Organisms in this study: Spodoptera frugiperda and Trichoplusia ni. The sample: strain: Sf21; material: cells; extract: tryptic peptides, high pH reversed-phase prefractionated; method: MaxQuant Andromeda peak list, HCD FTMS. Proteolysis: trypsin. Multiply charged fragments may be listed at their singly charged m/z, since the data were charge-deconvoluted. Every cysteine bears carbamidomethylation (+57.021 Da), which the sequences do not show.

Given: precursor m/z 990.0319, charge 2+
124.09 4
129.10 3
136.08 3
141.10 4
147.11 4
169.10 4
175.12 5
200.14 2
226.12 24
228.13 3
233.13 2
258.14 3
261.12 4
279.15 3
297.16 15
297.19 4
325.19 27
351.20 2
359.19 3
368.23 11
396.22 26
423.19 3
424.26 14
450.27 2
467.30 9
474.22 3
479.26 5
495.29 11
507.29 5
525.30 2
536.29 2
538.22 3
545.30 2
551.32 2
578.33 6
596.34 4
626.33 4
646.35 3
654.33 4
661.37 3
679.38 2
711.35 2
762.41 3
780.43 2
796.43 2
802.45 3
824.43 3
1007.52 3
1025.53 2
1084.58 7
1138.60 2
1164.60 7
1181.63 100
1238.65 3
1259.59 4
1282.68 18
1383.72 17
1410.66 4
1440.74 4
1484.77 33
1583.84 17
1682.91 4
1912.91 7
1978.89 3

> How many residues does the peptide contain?
It contains 20 residues.

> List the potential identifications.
{"APQVVTTTPPNAGVTGALER": "99%"}

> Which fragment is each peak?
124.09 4 n/a
129.10 3 n/a
136.08 3 n/a
141.10 4 a2
147.11 4 n/a
169.10 4 b2
175.12 5 y1
200.14 2 internal QV-CO
226.12 24 internal PQ
228.13 3 internal QV
233.13 2 n/a
258.14 3 internal GVT
261.12 4 n/a
279.15 3 b3-H2O
297.16 15 b3
297.19 4 n/a
325.19 27 internal PQV
351.20 2 n/a
359.19 3 n/a
368.23 11 a4
396.22 26 b4
423.19 3 n/a
424.26 14 internal PQVV
450.27 2 n/a
467.30 9 a5
474.22 3 n/a
479.26 5 n/a
495.29 11 b5
507.29 5 n/a
525.30 2 internal PQVVT
536.29 2 internal PPNAGV
538.22 3 n/a
545.30 2 y5
551.32 2 n/a
578.33 6 b6-H2O
596.34 4 b6
626.33 4 n/a
646.35 3 y6
654.33 4 n/a
661.37 3 n/a
679.38 2 b7-H2O
711.35 2 n/a
762.41 3 n/a
780.43 2 b8-H2O
796.43 2 n/a
802.45 3 y8
824.43 3 n/a
1007.52 3 n/a
1025.53 2 n/a
1084.58 7 y11
1138.60 2 n/a
1164.60 7 y12-NH3
1181.63 100 y12
1238.65 3 n/a
1259.59 4 n/a
1282.68 18 y13
1383.72 17 y14
1410.66 4 n/a
1440.74 4 n/a
1484.77 33 y15
1583.84 17 y16
1682.91 4 y17
1912.91 7 n/a
1978.89 3 n/a

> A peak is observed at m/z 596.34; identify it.
At m/z 596.34: b6, corresponding to the first 6 residues (APQVVT), charge 1+.

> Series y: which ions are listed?
y1, y5, y6, y8, y11, y12, y13, y14, y15, y16 and y17.

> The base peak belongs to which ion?
The peak at m/z 1181.63 belongs to y12, i.e. the last 12 residues (PPNAGVTGALER), charge 1+.

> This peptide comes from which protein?
BOS complex subunit NCLN (LOC118266296, A0A9R0EWD3, Spodoptera frugiperda), residues 449 to 468; it is shared, with other genes numbering 1.